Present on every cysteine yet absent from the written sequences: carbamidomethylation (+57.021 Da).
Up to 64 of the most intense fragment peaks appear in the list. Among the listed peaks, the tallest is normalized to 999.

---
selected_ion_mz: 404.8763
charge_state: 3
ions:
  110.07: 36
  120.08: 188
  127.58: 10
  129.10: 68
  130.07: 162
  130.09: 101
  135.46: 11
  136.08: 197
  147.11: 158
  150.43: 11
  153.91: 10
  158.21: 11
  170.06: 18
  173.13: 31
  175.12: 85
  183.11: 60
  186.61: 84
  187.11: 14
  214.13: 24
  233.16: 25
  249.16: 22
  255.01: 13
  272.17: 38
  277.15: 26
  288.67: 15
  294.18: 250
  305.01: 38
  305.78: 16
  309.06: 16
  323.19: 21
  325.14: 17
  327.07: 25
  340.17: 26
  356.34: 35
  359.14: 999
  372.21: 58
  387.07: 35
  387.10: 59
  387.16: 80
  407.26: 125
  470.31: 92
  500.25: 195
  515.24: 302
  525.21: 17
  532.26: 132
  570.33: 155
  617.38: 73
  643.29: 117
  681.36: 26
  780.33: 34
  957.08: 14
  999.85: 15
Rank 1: RGWDQYLFK
Reliability: almost certain, 99%
Could also be: none in contention
PTMs: none | Chemical formula: C58H81N15O14 | Theoretical neutral mass: 1211.6087 Da | Precursor error: -1.4 ppm | Intensity explained: 68% | Cleavages seen: 6 of 8 | Observed mass: 1211.607 Da
Peak identities:
* 147.11 = y1
* 294.18 = y2
* 407.26 = y3
* 570.33 = y4
* 500.25 = y7(2+)
* 214.13 = b2
* 515.24 = b4
* 643.29 = b5
* 129.10 = y1-H2O
* 130.09 = y1-NH3
* 277.15 = y2-NH3
* 681.36 = y5-NH3
* 372.21 = a3
* 359.14 = GWD internal
* 120.08 = Imm-F
* 136.08 = Imm-Y

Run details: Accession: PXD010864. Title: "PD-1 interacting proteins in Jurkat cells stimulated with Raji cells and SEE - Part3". The specimen is from Homo sapiens. Experimental condition: strain: Jurkat T cells with Raji B cells; material: cell lysate; extract: Strep-Tactin affinity purification of PD-1 complexes. Cleavage enzyme: trypsin. Acquisition was done on Orbitrap Fusion Lumos. Note that fragments of known charge are reported as if singly charged.